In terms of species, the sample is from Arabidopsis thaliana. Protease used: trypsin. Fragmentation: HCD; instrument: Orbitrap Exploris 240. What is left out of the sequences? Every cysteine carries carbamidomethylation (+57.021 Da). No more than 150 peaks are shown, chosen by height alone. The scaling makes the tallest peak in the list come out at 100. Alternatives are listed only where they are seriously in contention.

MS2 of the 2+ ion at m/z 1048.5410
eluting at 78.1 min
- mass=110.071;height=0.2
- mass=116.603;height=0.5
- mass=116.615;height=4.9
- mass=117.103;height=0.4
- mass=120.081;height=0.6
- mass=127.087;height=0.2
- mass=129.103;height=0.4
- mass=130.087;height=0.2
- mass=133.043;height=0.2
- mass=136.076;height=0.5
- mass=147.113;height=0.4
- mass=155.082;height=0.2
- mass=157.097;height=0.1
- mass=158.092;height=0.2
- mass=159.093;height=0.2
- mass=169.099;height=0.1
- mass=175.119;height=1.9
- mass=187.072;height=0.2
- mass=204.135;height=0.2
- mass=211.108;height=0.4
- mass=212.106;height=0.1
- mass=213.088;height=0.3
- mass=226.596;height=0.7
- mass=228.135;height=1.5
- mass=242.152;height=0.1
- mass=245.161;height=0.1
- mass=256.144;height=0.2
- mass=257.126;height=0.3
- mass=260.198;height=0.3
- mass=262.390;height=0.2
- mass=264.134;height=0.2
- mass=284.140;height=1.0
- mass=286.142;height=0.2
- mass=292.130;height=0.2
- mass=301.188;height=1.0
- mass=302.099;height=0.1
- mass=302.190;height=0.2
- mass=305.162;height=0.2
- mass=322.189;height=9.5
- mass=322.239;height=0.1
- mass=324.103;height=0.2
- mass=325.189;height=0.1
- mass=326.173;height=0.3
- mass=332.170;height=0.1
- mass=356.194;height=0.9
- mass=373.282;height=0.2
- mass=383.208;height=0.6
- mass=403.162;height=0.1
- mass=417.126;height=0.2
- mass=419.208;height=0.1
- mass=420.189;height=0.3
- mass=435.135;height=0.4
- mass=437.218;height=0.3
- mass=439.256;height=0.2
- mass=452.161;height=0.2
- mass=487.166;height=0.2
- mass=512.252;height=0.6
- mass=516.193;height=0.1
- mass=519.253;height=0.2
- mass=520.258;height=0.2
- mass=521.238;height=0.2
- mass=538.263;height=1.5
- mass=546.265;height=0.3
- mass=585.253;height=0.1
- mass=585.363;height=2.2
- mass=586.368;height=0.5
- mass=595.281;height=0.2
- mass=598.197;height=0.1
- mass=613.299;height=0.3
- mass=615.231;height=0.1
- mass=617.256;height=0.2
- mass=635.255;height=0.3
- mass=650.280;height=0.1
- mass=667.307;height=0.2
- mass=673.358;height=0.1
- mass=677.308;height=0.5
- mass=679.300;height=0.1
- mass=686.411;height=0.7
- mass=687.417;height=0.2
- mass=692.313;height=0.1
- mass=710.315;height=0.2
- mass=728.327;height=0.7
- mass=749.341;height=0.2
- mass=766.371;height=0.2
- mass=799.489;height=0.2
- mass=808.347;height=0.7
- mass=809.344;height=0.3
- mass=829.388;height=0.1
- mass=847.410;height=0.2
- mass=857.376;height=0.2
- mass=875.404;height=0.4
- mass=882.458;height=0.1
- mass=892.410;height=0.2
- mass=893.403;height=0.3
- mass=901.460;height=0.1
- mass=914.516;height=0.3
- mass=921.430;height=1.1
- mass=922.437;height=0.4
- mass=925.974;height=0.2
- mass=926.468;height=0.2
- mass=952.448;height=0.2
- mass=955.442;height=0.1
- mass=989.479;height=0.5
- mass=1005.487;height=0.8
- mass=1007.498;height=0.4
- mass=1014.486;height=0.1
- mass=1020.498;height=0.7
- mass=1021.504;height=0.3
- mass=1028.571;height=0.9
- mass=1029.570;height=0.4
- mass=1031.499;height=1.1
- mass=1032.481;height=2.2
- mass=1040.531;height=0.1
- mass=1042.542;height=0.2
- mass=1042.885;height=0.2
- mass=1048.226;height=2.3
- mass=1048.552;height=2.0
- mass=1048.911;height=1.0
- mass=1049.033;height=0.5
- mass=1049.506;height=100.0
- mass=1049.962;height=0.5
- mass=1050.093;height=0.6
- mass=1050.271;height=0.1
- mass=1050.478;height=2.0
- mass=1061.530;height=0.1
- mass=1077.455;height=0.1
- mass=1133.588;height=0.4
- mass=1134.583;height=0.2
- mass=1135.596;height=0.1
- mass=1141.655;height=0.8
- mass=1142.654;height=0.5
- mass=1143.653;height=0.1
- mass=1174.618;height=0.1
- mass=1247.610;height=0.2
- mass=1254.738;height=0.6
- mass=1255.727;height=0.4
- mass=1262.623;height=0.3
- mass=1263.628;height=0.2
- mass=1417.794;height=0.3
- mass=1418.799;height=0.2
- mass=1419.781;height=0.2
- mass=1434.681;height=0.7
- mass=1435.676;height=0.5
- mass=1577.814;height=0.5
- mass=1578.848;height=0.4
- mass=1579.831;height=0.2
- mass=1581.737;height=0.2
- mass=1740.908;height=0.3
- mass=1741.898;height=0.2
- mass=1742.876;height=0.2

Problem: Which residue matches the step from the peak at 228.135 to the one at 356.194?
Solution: The interval measures 128.059 and matches glutamine (Q), residue mass 128.059.

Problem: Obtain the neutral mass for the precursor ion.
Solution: That works out to 2095.067 Da: (m/z − 1.00728) × 2.

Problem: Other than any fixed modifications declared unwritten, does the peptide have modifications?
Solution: None.

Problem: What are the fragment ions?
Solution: 147.113 y1 +K, 260.198 y2 +L, 373.282 y3 +L, 585.363 y5 +PD, 686.411 y6 +T, 799.489 y7 +L, 914.516 y8 +D, 1028.571 y9 +N, 1141.655 y10 +L, 1254.738 y11 +L, 1417.794 y12 +Y, 1577.814 y13 +C, 1740.908 y14 +Y, 228.135 b2 +VQ, 356.194 b3 +Q, 519.253 b4 +Y, 679.300 b5 +C, 955.442 b7 +YL, 129.103 y1-H2O, 130.087 y1-NH3, 925.974 y15-H2O++, 211.108 b2-NH3, 133.043 imm(C(cam)), 136.076 imm(Y), 520.258 b4 13C, 586.368 y5 13C, 687.417 y6 13C, 926.468 y15-H2O++ 13C, 1029.570 y9 13C, 1142.654 y10 13C, 1143.653 y10 13C2, 1418.799 y12 13C, 1741.898 y14 13C

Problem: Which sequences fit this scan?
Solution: {"VQQYCYLLNDLTPDLLK": "99%"}

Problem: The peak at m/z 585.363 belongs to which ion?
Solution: m/z 585.363 = y5; the last 5 residues (PDLLK), charge 1+.

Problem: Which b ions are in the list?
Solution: b2, b3, b4, b5 and b7.

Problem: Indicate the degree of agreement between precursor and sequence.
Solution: m/z calculated: 1048.5403. Resulting error: +0.7 ppm.

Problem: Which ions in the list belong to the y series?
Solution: y1, y2, y3, y5, y6, y7, y8, y9, y10, y11, y12, y13 and y14.